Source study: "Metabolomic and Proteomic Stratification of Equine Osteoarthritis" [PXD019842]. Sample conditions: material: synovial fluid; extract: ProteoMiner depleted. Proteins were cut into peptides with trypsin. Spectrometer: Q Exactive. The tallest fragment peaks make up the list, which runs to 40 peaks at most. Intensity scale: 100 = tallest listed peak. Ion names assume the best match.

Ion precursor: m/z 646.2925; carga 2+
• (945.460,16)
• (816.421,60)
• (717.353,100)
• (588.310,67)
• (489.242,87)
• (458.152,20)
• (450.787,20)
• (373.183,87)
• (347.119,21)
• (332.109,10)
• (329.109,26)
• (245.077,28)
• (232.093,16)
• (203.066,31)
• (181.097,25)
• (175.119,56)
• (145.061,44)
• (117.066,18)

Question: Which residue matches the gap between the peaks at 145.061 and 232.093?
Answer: Here the gap is 87.032, a match for serine (S) with its residue mass of 87.032.

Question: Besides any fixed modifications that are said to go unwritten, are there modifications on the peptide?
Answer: Yes. What should be reported: deamidation on Q7.

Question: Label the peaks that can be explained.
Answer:
717.353,y6
489.242,y4
588.310,y5
816.421,y7
175.119,y1
145.061,b2
203.066,internal SD
245.077,internal DE
329.109,b4-H2O
347.119,b4
458.152,b5-H2O
117.066,a2
232.093,b3
945.460,y8
332.109,internal SDE

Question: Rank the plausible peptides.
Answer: SGSDEVQ[Deamidated]VGQER [0.99]

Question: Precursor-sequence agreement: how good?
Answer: Referenced to the computed m/z of 646.2917, the error is +1.3 ppm.